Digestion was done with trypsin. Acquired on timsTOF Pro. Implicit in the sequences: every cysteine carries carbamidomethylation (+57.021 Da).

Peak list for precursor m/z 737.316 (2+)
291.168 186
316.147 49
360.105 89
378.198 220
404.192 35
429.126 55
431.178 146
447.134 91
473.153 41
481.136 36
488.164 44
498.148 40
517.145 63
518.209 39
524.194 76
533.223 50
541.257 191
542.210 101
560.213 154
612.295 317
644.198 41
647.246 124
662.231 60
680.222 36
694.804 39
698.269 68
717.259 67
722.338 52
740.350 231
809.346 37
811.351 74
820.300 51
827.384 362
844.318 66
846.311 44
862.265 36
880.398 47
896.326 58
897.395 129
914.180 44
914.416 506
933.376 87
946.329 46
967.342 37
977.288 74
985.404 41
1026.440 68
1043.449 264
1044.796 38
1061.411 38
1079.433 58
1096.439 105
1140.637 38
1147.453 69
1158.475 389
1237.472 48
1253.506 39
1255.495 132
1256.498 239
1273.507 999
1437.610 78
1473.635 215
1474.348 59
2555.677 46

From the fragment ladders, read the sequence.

For precursor m/z 737.316 and charge 2+: neutral mass 1472.617 Da.

y series from the C-terminal end, starting value H2O + H+ (19.018):
y 291.168: +272.150 = a gap that this step does not resolve
y 378.198: +87.030 = S
y 541.257: +163.059 = Y
y 612.295: +71.038 = A
y 740.350: +128.055 = Q
y 827.384: +87.034 = S
y 914.416: +87.032 = S
y 1043.449: +129.033 = E
y 1158.475: +115.026 = D
y 1273.507: +115.032 = D
Final y -> MH+: 200.12 = a mass that would fit L/I + S, or T + V

Stepping through the b ions from the N-terminus, beginning from a proton (1.007):
b 316.147: +315.140 = a mass that would fit E + W
b 431.178: +115.031 = D
b 560.213: +129.035 = E
b 647.246: +87.033 = S
b 933.376: +286.130 = a gap that this step does not resolve
b 1096.439: +163.063 = Y

Putting the steps together: (200.12 Da)DDESSQAYS(272.150 Da). This is not a full sequence.

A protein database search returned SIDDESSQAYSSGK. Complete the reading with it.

200.12: SI, 200.116 by calculation
272.150: SGK, 272.148 by calculation
The peptide's calculated mass is 1472.627 Da.

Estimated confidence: 99%
Interpreted peaks: y3 at 291.168, b3 at 316.147, y4 at 378.198, b4 at 431.178, internal-DDES at 447.134, y5 at 541.257, b5-H2O at 542.210, b5 at 560.213, y6 at 612.295, b6 at 647.246, y7-H2O at 722.338, y7 at 740.350, y8 at 827.384, b8-H2O at 844.318, y9-NH3 at 897.395, y9 at 914.416, b9 at 933.376, y10-NH3 at 1026.440, y10 at 1043.449, b10 at 1096.439, y11 at 1158.475, y12-H2O at 1255.495, y12-NH3 at 1256.498, y12 at 1273.507